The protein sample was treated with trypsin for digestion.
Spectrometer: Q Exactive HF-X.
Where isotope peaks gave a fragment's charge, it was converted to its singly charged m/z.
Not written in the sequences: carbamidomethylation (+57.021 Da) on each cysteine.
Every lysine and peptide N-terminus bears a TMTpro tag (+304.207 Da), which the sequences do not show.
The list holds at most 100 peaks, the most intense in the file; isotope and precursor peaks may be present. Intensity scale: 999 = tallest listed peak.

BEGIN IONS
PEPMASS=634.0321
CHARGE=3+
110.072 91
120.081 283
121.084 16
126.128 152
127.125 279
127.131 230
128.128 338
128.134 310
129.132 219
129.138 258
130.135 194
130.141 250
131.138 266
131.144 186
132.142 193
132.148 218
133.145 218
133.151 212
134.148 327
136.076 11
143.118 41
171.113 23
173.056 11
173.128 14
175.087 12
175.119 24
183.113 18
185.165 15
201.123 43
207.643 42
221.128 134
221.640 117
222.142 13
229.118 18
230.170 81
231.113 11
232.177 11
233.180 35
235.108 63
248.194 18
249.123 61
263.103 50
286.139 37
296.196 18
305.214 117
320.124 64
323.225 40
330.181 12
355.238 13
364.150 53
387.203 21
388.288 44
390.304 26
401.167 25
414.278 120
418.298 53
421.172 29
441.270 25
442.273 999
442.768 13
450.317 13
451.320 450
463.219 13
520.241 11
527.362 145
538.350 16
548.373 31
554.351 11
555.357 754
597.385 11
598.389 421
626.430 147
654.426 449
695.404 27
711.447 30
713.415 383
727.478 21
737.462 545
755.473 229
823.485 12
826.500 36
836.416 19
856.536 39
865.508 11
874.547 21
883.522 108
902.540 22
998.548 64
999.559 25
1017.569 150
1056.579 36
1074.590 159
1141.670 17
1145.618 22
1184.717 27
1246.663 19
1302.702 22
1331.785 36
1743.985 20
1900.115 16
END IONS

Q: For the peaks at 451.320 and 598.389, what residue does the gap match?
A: The spacing of 147.069 matches phenylalanine (F), whose residue mass is 147.068.

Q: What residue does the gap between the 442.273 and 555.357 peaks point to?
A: The separation is 113.084, consistent with leucine or isoleucine (L/I) at residue mass 113.084.

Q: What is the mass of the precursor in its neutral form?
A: Computed: 1899.074 Da. Method: (m/z − 1.00728) × 3.

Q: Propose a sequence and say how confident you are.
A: HIVTFDGLDFK
Assignment confidence: 0.99
Competing matches: none

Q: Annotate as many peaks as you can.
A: 442.273 (b1), 555.357 (b2), 737.462 (b4-H2O), 451.320 (y1), 654.426 (b3), 598.389 (y2), 713.415 (y3), 128.128 (reporter), 134.148 (reporter), 128.134 (reporter), 120.081 (Imm-F), 127.125 (reporter), 131.138 (reporter), 129.138 (reporter), 130.141 (reporter), 127.131 (reporter), 755.473 (b4), 129.132 (reporter), 133.145 (reporter), 132.148 (reporter), 133.151 (reporter), 130.135 (reporter), 132.142 (reporter), 131.144 (reporter), 1074.590 (b7), 126.128 (reporter), 1017.569 (b6), 626.430 (a3), 527.362 (a2), 221.128 (int. TF-CO), 414.278 (a1), 221.640 (b1(2+)), 305.214 (cleaved tag), 883.522 (y5), 110.072 (Imm-H), 998.548 (y6), 320.124 (int. FDG), 235.108 (int. FD-CO), 249.123 (int. TF), 364.150 (int. TFD), 263.103 (int. FD), 201.123 (int. VT), 143.118 (int. GL-CO), 286.139 (int. DGL), 826.500 (y4), 1056.579 (b7-H2O), 421.172 (int. TFDG), 695.404 (y3-H2O), 401.167 (int. DGLD), 999.559 (y6+i), 171.113 (int. GL), 1145.618 (y7), 1302.702 (b9), 902.540 (b5), 727.478 (a4), 874.547 (a5), 1246.663 (y8), 229.118 (int. LD), 183.113 (int. VT-H2O), 121.084 (Imm-F+i), 173.128 (int. VT-CO), 463.219 (int. VTFD), 442.768 (b5-H2O(2+)), 222.142 (b1(2+)+i), 231.113 (int. TF-H2O), 173.056 (int. DG), 865.508 (y5-H2O)